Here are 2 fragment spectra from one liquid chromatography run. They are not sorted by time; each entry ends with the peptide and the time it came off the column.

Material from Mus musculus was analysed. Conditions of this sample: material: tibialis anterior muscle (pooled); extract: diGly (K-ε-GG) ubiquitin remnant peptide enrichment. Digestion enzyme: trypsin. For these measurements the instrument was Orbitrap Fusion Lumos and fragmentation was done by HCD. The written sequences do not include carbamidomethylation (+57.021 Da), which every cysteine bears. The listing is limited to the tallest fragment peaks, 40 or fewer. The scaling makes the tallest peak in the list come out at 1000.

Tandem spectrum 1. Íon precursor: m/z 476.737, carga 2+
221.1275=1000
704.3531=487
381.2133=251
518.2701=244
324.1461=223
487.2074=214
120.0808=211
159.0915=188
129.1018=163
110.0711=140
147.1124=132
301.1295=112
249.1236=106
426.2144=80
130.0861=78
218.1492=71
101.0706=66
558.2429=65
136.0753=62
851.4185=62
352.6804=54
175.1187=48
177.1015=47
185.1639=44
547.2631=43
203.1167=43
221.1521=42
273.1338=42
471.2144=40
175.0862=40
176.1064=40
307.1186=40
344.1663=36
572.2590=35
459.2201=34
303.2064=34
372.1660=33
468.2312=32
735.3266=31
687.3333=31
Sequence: TFWHYAK, probability 0.99
Peak assignments:
147.1124  y1
218.1492  y2
381.2133  y3
518.2701  y4
704.3531  y5
352.6804  y5 2+
851.4185  y6
426.2144  y6 2+
249.1236  b2
572.2590  b4
735.3266  b5
129.1018  y1-H2O
130.0861  y1-NH3
687.3333  y5-NH3
344.1663  y5-NH3 2+
221.1275  a2
468.2312  parent-NH3 2+
273.1338  internal HY-CO
301.1295  internal HY
324.1461  internal WH
372.1660  internal HYA
471.2144  internal FWH
487.2074  internal WHY
558.2429  internal WHYA
110.0711  imm H
120.0808  imm F
136.0753  imm Y
159.0915  imm W
Recorded at 50.4 min

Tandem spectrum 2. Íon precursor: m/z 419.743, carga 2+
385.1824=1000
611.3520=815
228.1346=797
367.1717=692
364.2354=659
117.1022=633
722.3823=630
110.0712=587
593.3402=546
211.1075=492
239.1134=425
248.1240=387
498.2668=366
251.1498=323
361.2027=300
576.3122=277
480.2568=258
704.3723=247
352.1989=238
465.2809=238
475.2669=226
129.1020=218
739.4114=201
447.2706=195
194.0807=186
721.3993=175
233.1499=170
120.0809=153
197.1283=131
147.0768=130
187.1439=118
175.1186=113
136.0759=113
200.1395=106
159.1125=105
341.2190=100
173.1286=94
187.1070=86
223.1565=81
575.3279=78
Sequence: VQLLHTQ, probability 0.99
Peak assignments:
147.0768  y1
248.1240  y2
385.1824  y3
498.2668  y4
611.3520  y5
739.4114  y6
228.1346  b2
341.2190  b3
367.1717  y3-H2O
480.2568  y4-H2O
593.3402  y5-H2O
721.3993  y6-H2O
722.3823  y6-NH3
361.2027  y6-H2O 2+
211.1075  b2-NH3
200.1395  a2
223.1565  internal LH-CO
239.1134  internal HT
251.1498  internal LH
352.1989  internal LHT
364.2354  internal LLH
465.2809  internal LLHT
110.0712  imm H
Recorded at 39.7 min